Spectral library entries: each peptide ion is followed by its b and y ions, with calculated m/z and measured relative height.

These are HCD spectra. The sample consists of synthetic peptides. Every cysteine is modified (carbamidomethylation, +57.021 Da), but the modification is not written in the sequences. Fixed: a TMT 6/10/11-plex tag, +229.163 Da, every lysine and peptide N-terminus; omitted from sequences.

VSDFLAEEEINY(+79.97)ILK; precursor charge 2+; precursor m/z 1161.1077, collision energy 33
329.239 : 47 b(1)
376.276 : 92 y(1)
416.271 : 17 b(2)
489.360 : 50 y(2)
531.298 : 100 b(3)
602.444 : 18 y(3)
678.366 : 34 b(4)
791.450 : 46 b(5)
845.474 : 8 y(4)
862.487 : 34 b(6)
959.516 : 30 y(5)
991.530 : 29 b(7)
1072.600 : 16 y(6)
1120.572 : 30 b(8)
1201.643 : 8 y(7)
1249.615 : 21 b(9)
1330.686 : 11 y(8)
1362.699 : 17 b(10)
1459.728 : 9 y(9)
1476.742 : 8 b(11)
1530.765 : 20 y(10)
1643.849 : 7 y(11)
1719.772 : 9 b(12)
1790.918 : 17 y(12)
1832.856 : 8 b(13)
1945.940 : 7 b(14)
1992.977 : 4 y(14)

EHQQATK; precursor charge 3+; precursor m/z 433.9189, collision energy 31
239.165 : 3 y(2)++
248.639 : 18 b(2)++
312.669 : 74 b(3)++
359.213 : 37 b(1)
376.276 : 49 y(1)
376.698 : 62 b(4)++
412.217 : 10 b(5)++
477.323 : 92 y(2)
496.272 : 100 b(2)
548.361 : 85 y(3)
624.330 : 35 b(3)
676.419 : 23 y(4)

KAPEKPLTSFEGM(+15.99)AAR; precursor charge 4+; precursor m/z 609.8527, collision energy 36
175.119 : 78 y(1)
246.156 : 11 y(2)
294.218 : 48 b(1)++
317.193 : 19 y(3)
329.736 : 70 b(2)++
378.263 : 4 b(3)++
414.611 : 37 b(5)+++
442.784 : 39 b(4)++
446.962 : 9 b(6)+++
484.657 : 61 b(7)+++
518.339 : 52 b(8)+++
521.250 : 20 y(5)
547.350 : 67 b(9)+++
596.373 : 48 b(10)+++
621.413 : 30 b(5)++
639.387 : 81 b(11)+++
650.293 : 15 y(6)
658.394 : 100 b(12)+++
707.406 : 30 b(13)+++
726.481 : 13 b(7)++
731.085 : 15 b(14)+++
754.764 : 17 b(15)+++
777.005 : 9 b(8)++
797.361 : 9 y(7)
820.521 : 9 b(9)++
884.393 : 13 y(8)
884.561 : 6 b(4)
889.969 : 20 y(14)++
925.488 : 9 y(15)++
958.577 : 9 b(11)++
987.087 : 20 b(12)++
1060.605 : 4 b(13)++
1195.578 : 15 y(11)

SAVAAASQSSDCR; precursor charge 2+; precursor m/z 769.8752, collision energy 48
175.119 : 27 y(1)
317.202 : 41 b(1)
335.150 : 100 y(2)
388.239 : 50 b(2)
450.177 : 2 y(3)
487.308 : 36 b(3)
537.209 : 3 y(4)
558.345 : 43 b(4)
624.241 : 4 y(5)
629.382 : 30 b(5)
700.419 : 11 b(6)
752.299 : 1 y(6)
787.451 : 5 b(7)
839.331 : 2 y(7)
910.368 : 3 y(8)
981.405 : 3 y(9)
1052.443 : 3 y(10)
1222.548 : 1 y(12)

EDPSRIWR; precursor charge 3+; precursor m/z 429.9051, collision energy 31
175.119 : 7 y(1)
359.213 : 5 b(1)
361.198 : 2 y(2)
407.738 : 100 y(6)++
474.240 : 57 b(2)
557.298 : 2 b(7)++

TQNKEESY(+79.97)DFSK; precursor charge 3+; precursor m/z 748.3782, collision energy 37
331.218 : 33 b(1)
376.276 : 61 y(1)
459.276 : 18 b(2)
463.308 : 43 y(2)
465.792 : 29 b(4)++
530.314 : 60 b(5)++
573.319 : 18 b(3)
594.835 : 73 b(6)++
610.376 : 100 y(3)
638.351 : 19 b(7)++
725.403 : 27 y(4)
759.866 : 9 b(8)++
817.379 : 61 b(9)++
835.908 : 9 y(9)++
890.913 : 11 b(10)++
892.929 : 11 y(10)++
934.429 : 5 b(11)++
956.958 : 5 y(11)++
1055.465 : 19 y(6)

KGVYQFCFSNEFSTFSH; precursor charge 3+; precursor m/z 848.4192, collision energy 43
156.077 : 100 y(1)
243.109 : 39 y(2)
294.218 : 2 b(1)++
322.728 : 9 b(2)++
372.263 : 21 b(3)++
390.177 : 6 y(3)
453.794 : 22 b(4)++
491.225 : 2 y(4)
517.824 : 49 b(5)++
578.257 : 2 y(5)
587.428 : 12 b(1)
591.358 : 22 b(6)++
644.450 : 10 b(2)
671.373 : 20 b(7)++
743.518 : 11 b(3)
744.907 : 5 b(8)++
788.423 : 4 b(9)++
845.445 : 3 b(10)++
906.581 : 8 b(4)
909.966 : 2 b(11)++
1034.640 : 9 b(5)
1181.708 : 3 b(6)